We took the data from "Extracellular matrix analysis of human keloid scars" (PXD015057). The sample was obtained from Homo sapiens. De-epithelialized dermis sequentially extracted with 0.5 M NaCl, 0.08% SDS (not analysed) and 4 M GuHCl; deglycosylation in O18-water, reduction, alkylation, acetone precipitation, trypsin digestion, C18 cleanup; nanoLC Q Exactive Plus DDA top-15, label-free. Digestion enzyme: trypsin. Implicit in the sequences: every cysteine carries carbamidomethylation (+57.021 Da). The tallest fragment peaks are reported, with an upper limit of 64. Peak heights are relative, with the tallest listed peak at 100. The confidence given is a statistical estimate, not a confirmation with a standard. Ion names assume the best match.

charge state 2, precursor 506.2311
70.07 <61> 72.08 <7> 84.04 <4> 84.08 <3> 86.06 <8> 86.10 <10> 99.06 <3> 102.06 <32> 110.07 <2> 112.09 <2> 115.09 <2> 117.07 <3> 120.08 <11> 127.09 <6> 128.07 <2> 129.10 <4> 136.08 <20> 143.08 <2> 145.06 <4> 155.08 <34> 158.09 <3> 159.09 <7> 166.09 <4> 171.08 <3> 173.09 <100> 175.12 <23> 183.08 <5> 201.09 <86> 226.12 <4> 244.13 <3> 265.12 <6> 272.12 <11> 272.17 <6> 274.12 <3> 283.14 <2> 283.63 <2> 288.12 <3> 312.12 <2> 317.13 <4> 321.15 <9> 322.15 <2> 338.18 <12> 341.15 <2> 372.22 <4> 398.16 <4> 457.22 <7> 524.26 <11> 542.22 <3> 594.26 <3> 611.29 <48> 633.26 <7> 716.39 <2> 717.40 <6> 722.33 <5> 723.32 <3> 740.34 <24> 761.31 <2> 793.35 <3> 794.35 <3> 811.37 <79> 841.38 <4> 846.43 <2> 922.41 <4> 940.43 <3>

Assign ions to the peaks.
175.12 y1 +R | 338.18 y2 +Y | 524.26 y3 +W | 611.29 y4 +S | 740.34 y5 +E | 811.37 y6 +A | 201.09 b2 +AE | 272.12 b3 +A | 158.09 y1-NH3 | 321.15 y2-NH3 | 594.26 y4-NH3 | 722.33 y5-H2O | 183.08 b2-H2O | 173.09 a2 | 244.13 a3 | 274.12 internal-SW | 288.12 internal-AES | 84.04 Imm-E-H2O | 102.06 Imm-E | 112.09 Imm-R-NH3 | 136.08 Imm-Y | 159.09 Imm-W

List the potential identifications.
AEAESWYR
Confidence: very strong